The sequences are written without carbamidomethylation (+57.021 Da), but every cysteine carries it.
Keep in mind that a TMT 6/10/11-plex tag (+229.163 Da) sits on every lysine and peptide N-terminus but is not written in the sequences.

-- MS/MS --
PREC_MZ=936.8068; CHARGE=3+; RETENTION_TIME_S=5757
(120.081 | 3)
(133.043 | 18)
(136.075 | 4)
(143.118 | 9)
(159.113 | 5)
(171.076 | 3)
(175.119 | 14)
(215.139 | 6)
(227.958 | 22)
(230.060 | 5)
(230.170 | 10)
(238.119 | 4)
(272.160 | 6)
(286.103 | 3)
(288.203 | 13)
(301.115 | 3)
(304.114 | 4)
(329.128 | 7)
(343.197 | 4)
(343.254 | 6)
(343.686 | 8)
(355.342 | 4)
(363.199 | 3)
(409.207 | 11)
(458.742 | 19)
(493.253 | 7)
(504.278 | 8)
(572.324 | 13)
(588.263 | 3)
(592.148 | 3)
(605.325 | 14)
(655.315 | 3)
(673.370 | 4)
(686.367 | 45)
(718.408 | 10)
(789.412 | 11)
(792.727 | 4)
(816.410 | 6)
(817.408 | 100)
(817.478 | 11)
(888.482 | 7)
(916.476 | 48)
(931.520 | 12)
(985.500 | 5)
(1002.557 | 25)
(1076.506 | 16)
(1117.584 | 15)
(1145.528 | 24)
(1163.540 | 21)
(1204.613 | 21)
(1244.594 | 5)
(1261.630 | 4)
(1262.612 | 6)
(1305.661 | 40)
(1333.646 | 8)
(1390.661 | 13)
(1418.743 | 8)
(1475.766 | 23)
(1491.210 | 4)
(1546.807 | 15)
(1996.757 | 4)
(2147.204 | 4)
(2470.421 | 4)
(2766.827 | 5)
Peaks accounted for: {"immonium C(cam)": 133.043, "y1": 175.119, "internal IT": 215.139, "whole tag": 230.170, "internal GIT": 272.160, "internal TSD-H2O": 286.103, "y2": 288.203, "internal DAN": 301.115, "internal TSD": 304.114, "internal AGIT": 343.197, "b1": 343.254, "y4": 504.278, "b3": 572.324, "y5": 605.325, "b4": 686.367, "y6": 718.408, "a5": 789.412, "b5": 817.408, "y7": 817.478, "a6": 888.482, "b6": 916.476, "y8": 931.520, "y9": 1002.557, "b7": 1076.506, "y10": 1117.584, "b8-H2O": 1145.528, "b8": 1163.540, "y11": 1204.613, "b9-H2O": 1244.594, "b9": 1262.612, "y12": 1305.661, "b10": 1333.646, "b11": 1390.661, "y13": 1418.743, "y14": 1475.766, "y15": 1546.807}
Rank 1: LNDNMVCSVAGITSDANVLTSELR - secure, 99%
Cleavages seen: 21 of 23 | Source protein: Proteasome subunit alpha type-4 (Prosalpha3, P18053) | Protein positions: 68-91 | Species: Drosophila melanogaster | Observed mass: 2807.399 Da | Stretches of unproven order: N2-D3, S21-E22

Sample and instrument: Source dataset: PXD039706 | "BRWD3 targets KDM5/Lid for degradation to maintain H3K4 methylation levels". The sample comes from Drosophila melanogaster. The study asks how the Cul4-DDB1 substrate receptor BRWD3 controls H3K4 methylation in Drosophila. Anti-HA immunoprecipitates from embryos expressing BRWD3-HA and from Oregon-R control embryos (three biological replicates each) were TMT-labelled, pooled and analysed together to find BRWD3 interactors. Experimental condition: material: embryos; time: 18-24 h after egg laying; extract: anti-HA immunoprecipitation; mixed conditions: BRWD3-HA IP and Oregon-R control IP, 3 replicates each. Protease used: trypsin. Data were collected with HCD fragmentation on Orbitrap Fusion.